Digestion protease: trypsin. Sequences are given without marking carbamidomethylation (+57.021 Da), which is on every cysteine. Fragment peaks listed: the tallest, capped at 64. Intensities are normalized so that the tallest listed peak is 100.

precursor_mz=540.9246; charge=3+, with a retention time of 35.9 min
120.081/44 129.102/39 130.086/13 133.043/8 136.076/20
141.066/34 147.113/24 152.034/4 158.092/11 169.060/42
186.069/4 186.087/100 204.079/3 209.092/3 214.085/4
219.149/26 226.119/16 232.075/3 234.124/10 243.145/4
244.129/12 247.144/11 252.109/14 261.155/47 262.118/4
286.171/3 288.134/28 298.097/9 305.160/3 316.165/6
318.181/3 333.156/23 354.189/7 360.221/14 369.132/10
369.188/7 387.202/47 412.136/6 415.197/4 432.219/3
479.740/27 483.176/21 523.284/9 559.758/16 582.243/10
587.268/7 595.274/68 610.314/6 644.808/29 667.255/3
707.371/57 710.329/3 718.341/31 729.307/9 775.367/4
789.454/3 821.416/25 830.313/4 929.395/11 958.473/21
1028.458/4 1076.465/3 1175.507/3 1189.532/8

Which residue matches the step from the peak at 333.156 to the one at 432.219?
The observed gap, 99.063, agrees with the residue mass of valine (V), 99.068.

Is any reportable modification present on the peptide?
None to report.

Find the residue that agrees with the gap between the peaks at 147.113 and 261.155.
The observed gap, 114.042, agrees with the residue mass of asparagine (N), 114.043.

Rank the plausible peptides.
{"ANFVACHNPSYVNK": "99%"}

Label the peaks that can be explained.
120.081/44 [F immonium] 129.102/39 [y1-H2O] 130.086/13 [y1-NH3] 133.043/8 [C(cam) immonium] 136.076/20 [Y immonium]
141.066/34 [?] 147.113/24 [y1] 152.034/4 [?] 158.092/11 [a2] 169.060/42 [b2-NH3]
186.069/4 [?] 186.087/100 [b2] 204.079/3 [internal-AC-CO] 209.092/3 [?] 214.085/4 [?]
219.149/26 [internal-FV-CO] 226.119/16 [?] 232.075/3 [internal-AC] 234.124/10 [internal-NF-CO] 243.145/4 [y2-H2O]
244.129/12 [y2-NH3] 247.144/11 [internal-FV] 252.109/14 [internal-HN] 261.155/47 [y2] 262.118/4 [internal-NF]
286.171/3 [?] 288.134/28 [?] 298.097/9 [internal-CH] 305.160/3 [a3] 316.165/6 [?]
318.181/3 [internal-FVA] 333.156/23 [b3] 354.189/7 [y6++] 360.221/14 [y3] 369.132/10 [internal-ACH]
369.188/7 [?] 387.202/47 [?] 412.136/6 [internal-CHN] 415.197/4 [b4-NH3] 432.219/3 [b4]
479.740/27 [y8++] 483.176/21 [internal-ACHN] 523.284/9 [y4] 559.758/16 [y9++] 582.243/10 [?]
587.268/7 [?] 595.274/68 [y10++] 610.314/6 [y5] 644.808/29 [y11++] 667.255/3 [?]
707.371/57 [y6] 710.329/3 [?] 718.341/31 [y12++] 729.307/9 [b13-NH3++] 775.367/4 [y13++]
789.454/3 [?] 821.416/25 [y7] 830.313/4 [?] 929.395/11 [?] 958.473/21 [y8]
1028.458/4 [?] 1076.465/3 [?] 1175.507/3 [?] 1189.532/8 [y10]

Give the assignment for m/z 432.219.
m/z 432.219 = b4; the first 4 residues (ANFV), charge 1+.